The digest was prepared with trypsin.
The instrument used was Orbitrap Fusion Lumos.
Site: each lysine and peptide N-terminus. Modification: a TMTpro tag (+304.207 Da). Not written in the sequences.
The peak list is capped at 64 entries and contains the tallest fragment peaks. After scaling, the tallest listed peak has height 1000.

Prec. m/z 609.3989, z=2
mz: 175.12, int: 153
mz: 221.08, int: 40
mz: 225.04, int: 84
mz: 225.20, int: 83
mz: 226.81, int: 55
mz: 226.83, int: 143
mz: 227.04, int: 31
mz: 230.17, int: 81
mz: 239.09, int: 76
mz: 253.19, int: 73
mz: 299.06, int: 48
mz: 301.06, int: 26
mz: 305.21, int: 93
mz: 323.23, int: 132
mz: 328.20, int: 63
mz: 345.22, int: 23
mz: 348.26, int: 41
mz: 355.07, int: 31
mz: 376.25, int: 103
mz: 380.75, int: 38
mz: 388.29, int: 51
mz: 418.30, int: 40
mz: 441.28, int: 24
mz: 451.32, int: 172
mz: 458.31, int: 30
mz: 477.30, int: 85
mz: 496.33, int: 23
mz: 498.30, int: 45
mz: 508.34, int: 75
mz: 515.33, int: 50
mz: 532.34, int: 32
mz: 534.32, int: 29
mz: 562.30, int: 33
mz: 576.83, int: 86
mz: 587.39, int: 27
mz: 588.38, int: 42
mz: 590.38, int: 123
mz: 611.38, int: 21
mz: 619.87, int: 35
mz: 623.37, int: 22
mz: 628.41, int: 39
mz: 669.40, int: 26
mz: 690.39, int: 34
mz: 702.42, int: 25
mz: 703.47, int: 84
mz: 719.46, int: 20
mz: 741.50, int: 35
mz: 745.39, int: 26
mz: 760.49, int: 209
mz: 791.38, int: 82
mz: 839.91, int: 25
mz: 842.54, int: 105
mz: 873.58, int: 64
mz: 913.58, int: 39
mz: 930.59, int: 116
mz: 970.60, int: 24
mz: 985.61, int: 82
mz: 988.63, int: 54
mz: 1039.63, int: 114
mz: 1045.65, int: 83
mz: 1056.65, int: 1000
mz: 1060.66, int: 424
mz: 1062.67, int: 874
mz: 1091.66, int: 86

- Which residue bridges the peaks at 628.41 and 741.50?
  A gap of 113.09 fits leucine or isoleucine (L/I), residue mass 113.08.

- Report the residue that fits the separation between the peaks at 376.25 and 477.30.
  It works out to 101.05, which fits threonine (T) (residue mass 101.05).

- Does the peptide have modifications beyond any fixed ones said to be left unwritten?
  No.

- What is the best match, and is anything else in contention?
  ATLLGLGLR
Certainty: 0.99

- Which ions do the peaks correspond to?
  175.12 -> y1, 345.22 -> y3, 458.31 -> y4, 515.33 -> y5, 628.41 -> y6, 741.50 -> y7, 842.54 -> y8, 376.25 -> b1, 477.30 -> b2, 590.38 -> b3, 703.47 -> b4, 760.49 -> b5, 873.58 -> b6, 930.59 -> b7, 328.20 -> y3-NH3, 441.28 -> y4-NH3, 498.30 -> y5-NH3, 611.38 -> y6-NH3, 348.26 -> a1, 305.21 -> whole tag